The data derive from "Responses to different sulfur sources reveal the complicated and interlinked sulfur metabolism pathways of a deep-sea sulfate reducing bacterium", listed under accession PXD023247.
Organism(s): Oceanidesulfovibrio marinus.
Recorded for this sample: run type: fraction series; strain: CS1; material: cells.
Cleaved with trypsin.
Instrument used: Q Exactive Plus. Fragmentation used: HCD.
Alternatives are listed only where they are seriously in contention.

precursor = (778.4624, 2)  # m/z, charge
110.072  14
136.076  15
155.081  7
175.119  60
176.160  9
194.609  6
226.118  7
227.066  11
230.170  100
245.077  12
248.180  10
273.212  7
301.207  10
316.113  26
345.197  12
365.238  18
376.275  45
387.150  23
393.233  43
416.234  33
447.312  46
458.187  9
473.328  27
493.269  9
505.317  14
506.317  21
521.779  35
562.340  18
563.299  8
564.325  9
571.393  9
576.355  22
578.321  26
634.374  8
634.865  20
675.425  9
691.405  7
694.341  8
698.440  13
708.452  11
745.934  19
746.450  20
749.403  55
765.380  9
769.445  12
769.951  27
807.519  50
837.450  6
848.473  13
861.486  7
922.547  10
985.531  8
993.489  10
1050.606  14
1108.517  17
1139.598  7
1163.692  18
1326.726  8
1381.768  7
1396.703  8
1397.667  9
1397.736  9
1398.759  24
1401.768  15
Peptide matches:
1. [TMT6plex]-YLQDVHGLLLR, 99%
Precursor error: +1.1 ppm; Backbone bonds with an ion: 10 of 10
Matched peaks:
- imm H, 110.072
- imm Y, 136.076
- y1, 175.119
- intact tag, 230.170
- a1, 365.238
- b1, 393.233
- b6^2+, 493.269
- b2, 506.317
- b7^2+, 521.779
- y5, 571.393
- b8^2+, 578.321
- b3, 634.374
- b9^2+, 634.865
- b10^2+, 691.405
- y6, 708.452
- b4, 749.403
- prec-NH3^2+, 769.951
- y7, 807.519
- b5, 848.473
- y8, 922.547
- b6, 985.531
- y9, 1050.606
- y10, 1163.692
Looks chimeric with: [TMT6plex]-ADFMALDDAK[TMT6plex], charge 2, m/z 777.92; its peaks: y1 376.275, b2 416.234, y2 447.312, y3 562.340, b3 563.299, b4 694.341, b5 765.380, y6 861.486, b7 993.489, b8 1108.517, y8 1139.598